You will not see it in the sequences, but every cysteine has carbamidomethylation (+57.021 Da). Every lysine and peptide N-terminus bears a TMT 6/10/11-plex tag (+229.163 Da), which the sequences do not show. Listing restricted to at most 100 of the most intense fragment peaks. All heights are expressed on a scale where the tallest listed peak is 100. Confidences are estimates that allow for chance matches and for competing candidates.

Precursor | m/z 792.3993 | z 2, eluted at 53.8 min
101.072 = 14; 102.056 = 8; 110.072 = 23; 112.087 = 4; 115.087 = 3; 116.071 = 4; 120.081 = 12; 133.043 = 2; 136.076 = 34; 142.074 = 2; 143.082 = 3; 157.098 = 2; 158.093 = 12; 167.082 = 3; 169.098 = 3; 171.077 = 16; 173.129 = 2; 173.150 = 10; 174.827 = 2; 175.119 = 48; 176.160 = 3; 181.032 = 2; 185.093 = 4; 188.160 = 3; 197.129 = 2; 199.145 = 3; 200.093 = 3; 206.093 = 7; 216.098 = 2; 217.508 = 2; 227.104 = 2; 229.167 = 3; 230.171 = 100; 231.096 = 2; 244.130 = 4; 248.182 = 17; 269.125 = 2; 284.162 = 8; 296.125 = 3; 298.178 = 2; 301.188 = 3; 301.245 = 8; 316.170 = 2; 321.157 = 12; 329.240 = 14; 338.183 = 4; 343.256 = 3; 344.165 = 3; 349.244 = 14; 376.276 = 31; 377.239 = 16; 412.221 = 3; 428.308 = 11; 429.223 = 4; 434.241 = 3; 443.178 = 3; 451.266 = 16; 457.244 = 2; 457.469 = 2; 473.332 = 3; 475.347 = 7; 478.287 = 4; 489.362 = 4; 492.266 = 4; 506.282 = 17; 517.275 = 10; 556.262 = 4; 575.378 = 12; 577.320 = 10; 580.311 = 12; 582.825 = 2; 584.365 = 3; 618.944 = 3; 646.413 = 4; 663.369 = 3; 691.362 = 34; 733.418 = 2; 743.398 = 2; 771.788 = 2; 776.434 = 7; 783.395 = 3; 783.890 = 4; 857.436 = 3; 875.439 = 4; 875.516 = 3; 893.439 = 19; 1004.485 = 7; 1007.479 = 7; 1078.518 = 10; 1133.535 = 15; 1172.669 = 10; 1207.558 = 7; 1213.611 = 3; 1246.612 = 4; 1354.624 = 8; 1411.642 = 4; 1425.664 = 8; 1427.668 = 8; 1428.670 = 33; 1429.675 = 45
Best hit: FEANPSEELYR [0.99]
Chemical formula: C68[13C]4H107N16[15N]O23
Calculated monoisotopic mass: 1582.7830 Da
Precursor mass error: +0.6 ppm
Explained intensity: 51%
Bond coverage: 9 of 10
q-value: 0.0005
Measured neutral mass: 1582.784 Da
Peak annotations: {"102.06": "imm. E", "112.09": "imm. R-NH3", "120.08": "imm. F", "136.08": "imm. Y", "158.09": "y_1-NH3", "175.12": "y_1", "230.17": "whole tag", "321.16": "y_2-NH3", "338.18": "y_2", "349.24": "a_1", "377.24": "b_1", "434.24": "y_3-NH3", "443.18": "internal-PSEE", "451.27": "y_3", "478.29": "a_2", "506.28": "b_2", "556.26": "internal-PSEEL", "577.32": "b_3", "580.31": "y_4", "663.37": "a_4", "691.36": "b_4", "783.40": "prec-H2O^2", "783.89": "prec-NH3^2", "857.44": "b_6-H2O", "875.44": "b_6", "893.44": "y_7", "1004.49": "b_7", "1007.48": "y_8", "1078.52": "y_9", "1133.54": "b_8", "1207.56": "y_10", "1246.61": "b_9"}

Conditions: Proteolytic enzyme: trypsin. Run on Q Exactive, fragmented with HCD.